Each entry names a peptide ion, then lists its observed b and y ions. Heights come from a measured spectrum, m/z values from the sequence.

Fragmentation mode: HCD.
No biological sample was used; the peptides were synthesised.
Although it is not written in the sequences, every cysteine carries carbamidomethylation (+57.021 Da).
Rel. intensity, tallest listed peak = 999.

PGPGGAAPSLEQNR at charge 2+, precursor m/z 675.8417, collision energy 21
155.0815 ... 45 = b2
175.1190 ... 54 = y1
309.1557 ... 74 = b4
366.1772 ... 75 = b5
417.2205 ... 58 = y3
437.2143 ... 202 = b6
508.2514 ... 446 = b7
546.2631 ... 34 = y4
598.8046 ... 999 = y12++
627.3153 ... 367 = y13++
843.4319 ... 625 = y7
914.4690 ... 250 = y8
985.5061 ... 68 = y9
1042.5276 ... 73 = y10

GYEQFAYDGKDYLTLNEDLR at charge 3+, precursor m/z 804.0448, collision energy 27
175.1190 ... 81 = y1
221.0921 ... 434 = b2
288.2030 ... 599 = y2
350.1347 ... 234 = b3
380.2034 ... 44 = y6++
403.2299 ... 85 = y3
430.7273 ... 40 = y7++
478.1932 ... 108 = b4
532.2725 ... 158 = y4
580.2563 ... 84 = b10++
625.2617 ... 208 = b5
637.7698 ... 31 = b11++
646.3155 ... 784 = y5
690.3619 ... 31 = y11++
696.2988 ... 101 = b6
718.8726 ... 191 = y12++
759.3995 ... 496 = y6
775.8436 ... 32 = b13++
776.3861 ... 275 = y13++
826.3674 ... 38 = b14++
857.9178 ... 535 = y14++
859.3621 ... 75 = b7
860.4472 ... 999 = y7
893.4363 ... 939 = y15++
966.9705 ... 762 = y16++
973.5313 ... 293 = y8
1030.9999 ... 281 = y17++
1095.5211 ... 290 = y18++
1136.5946 ... 123 = y9
1251.6216 ... 172 = y10
1274.5323 ... 89 = b11
1436.7380 ... 32 = y12
1437.5957 ... 133 = b12
1550.6798 ... 45 = b13

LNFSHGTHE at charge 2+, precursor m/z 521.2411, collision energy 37
148.0604 ... 137 = y1
228.1343 ... 999 = b2
285.1194 ... 778 = y2
290.6273 ... 257 = y5++
334.1433 ... 187 = y6++
375.2027 ... 72 = b3
386.1670 ... 226 = y3
407.6776 ... 199 = y7++
443.1885 ... 736 = y4
464.6990 ... 205 = y8++
580.2474 ... 594 = y5
599.2936 ... 24 = b5
656.3151 ... 16 = b6
667.2794 ... 714 = y6
757.3628 ... 22 = b7
814.3478 ... 420 = y7
928.3907 ... 199 = y8

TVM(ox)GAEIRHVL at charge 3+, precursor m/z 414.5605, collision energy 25
132.1019 ... 79 = y1
201.1234 ... 185 = b2
231.1703 ... 42 = y2
262.6688 ... 7 = y4++
319.2108 ... 57 = y5++
348.1588 ... 20 = b3
368.2292 ... 17 = y3
419.2507 ... 12 = y7++
447.7614 ... 204 = y8++
506.2556 ... 55 = b9++
521.2791 ... 999 = y9++
524.3303 ... 44 = y4
555.7899 ... 11 = b10++
570.8134 ... 113 = y10++
637.4144 ... 34 = y5
766.4570 ... 55 = y6
837.4941 ... 19 = y7
874.4451 ... 9 = b8
894.5156 ... 47 = y8

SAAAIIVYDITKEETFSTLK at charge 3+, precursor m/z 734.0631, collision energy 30
147.1128 ... 116 = y1
159.0764 ... 461 = b2
230.1135 ... 735 = b3
260.1969 ... 66 = y2
301.1506 ... 610 = b4
414.2347 ... 238 = b5
648.8559 ... 69 = y11++
706.3694 ... 168 = y12++
787.9011 ... 338 = y13++
837.4352 ... 742 = y14++
893.9773 ... 999 = y15++
950.5193 ... 519 = y16++
954.4778 ... 109 = y8
986.0379 ... 379 = y17++
1021.5565 ... 432 = y18++
1082.5729 ... 120 = y9
1183.6205 ... 152 = y10
1574.7948 ... 79 = y13